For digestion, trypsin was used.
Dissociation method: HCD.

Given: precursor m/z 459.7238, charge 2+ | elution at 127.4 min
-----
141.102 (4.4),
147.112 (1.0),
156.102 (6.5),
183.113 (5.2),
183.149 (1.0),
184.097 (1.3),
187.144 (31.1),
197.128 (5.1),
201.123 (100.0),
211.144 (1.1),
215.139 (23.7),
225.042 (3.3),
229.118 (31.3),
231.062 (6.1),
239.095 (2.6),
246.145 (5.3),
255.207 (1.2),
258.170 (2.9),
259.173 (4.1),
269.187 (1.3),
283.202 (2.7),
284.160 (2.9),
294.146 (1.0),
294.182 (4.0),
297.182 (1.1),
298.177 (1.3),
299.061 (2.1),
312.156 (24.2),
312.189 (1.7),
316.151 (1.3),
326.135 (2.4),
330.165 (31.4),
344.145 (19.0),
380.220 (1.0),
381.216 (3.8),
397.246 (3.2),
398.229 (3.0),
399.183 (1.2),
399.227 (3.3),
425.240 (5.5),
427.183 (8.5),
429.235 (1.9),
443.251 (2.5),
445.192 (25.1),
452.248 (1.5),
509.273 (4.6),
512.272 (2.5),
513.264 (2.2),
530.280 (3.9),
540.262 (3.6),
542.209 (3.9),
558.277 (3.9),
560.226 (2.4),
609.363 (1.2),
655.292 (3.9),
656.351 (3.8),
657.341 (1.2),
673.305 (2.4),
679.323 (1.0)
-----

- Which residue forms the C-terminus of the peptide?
  It is asparagine (N).

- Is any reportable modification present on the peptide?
  No modification to report.

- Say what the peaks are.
  a2 at 201.123; b3 at 330.165; b2 at 229.118; internal-IT-CO at 187.144; internal-TLDD at 445.192; b3-H2O at 312.156; internal-IT at 215.139; y3-NH3 at 344.145; internal-DD at 231.062; b4-H2O at 425.240; y2 at 246.145; internal-IT-H2O at 197.128; a5 at 530.280; b6-H2O at 655.292; b5 at 558.277; b5-H2O at 540.262; b4 at 443.251; b6 at 673.305

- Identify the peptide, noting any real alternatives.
  DITLDDLN, near certain
Apparently also in the isolation window: SPLTPIIFGASFK, 3+, precursor 459.93. Ions: y1 at 147.112; y2 at 294.182; b3 at 298.177; y3 at 381.216; b4 at 399.227; y4 at 452.248; y5 at 509.273; b6 at 609.363